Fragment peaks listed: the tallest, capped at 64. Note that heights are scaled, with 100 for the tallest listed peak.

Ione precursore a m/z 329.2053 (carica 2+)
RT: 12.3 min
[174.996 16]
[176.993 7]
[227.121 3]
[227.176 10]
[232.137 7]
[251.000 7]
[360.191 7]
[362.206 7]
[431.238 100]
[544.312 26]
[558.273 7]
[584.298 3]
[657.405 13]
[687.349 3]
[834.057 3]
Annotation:
431.238 y5+
544.312 y6+
657.405 precursor+
227.176 b2+
Match: ILGAGAR (confidence 45%) / LLGAGAR (confidence 45%)

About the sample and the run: Digestion enzyme: trypsin.